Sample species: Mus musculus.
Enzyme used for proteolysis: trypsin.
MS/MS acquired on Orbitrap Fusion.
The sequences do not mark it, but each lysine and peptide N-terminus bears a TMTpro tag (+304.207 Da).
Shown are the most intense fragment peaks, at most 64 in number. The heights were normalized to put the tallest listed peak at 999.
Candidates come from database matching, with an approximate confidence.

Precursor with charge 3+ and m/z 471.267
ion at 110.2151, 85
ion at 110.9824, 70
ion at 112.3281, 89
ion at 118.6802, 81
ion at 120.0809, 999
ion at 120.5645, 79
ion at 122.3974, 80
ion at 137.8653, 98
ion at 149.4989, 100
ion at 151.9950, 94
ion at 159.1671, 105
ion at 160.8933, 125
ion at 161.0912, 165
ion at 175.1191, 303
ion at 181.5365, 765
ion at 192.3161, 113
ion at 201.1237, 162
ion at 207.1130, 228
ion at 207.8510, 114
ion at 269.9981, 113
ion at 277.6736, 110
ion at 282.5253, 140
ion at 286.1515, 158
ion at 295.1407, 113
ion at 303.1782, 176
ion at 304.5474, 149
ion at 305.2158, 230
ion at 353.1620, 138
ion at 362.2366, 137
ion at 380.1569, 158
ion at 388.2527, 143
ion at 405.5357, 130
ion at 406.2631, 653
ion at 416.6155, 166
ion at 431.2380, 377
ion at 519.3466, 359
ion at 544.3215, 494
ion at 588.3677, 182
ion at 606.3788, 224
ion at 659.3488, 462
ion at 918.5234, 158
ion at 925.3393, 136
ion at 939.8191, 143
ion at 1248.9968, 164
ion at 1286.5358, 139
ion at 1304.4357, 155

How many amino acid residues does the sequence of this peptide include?
9 amino acid residues.

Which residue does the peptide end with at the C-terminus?
R = arginine.

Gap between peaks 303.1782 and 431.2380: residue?
They sit 128.0598 apart, and that matches glutamine (Q) (residue mass 128.0586).

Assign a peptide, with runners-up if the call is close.
TLSFDLQQR
Confidence: confident

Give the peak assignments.
175.1191,y1
303.1782,y2
431.2380,y3
544.3215,y4
659.3488,y5
406.2631,b1
519.3466,b2
606.3788,b3
286.1515,y2-NH3
588.3677,b3-H2O
201.1237,int LS
120.0809,immonium F
305.2158,intact tag

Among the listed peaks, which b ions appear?
b1, b2 and b3.

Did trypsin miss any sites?
No.

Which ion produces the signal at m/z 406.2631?
That peak, m/z 406.2631, is b1: the first residue (T), charge 1+.

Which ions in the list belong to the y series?
y1, y2, y3, y4 and y5.